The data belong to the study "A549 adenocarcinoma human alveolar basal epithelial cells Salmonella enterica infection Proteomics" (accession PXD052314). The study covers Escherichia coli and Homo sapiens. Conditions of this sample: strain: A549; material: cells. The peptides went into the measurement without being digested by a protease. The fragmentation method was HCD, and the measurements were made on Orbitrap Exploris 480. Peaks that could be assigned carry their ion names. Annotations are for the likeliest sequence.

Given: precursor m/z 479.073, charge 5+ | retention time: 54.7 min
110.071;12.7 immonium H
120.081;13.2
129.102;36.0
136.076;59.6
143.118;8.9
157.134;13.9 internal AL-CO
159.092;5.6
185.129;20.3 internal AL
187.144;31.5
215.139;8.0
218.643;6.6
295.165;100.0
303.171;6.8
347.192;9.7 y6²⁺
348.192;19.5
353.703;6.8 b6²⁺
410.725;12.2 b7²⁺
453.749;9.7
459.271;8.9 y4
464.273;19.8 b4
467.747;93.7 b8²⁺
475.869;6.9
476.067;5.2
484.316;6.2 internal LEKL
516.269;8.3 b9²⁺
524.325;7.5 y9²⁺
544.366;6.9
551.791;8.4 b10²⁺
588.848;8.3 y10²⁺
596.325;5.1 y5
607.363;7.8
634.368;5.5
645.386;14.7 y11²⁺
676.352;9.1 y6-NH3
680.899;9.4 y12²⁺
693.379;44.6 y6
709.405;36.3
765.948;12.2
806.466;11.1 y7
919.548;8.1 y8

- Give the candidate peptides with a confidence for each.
  IRGHLENNPALEKLLPHIRGN (prob. 0.99)

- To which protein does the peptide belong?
  Large ribosomal subunit protein uL10 (RPLP0, P05388, Homo sapiens), residues 65 to 85.

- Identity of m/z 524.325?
  m/z 524.325: y9²⁺, the last 9 residues (KLLPHIRGN), charge 2+.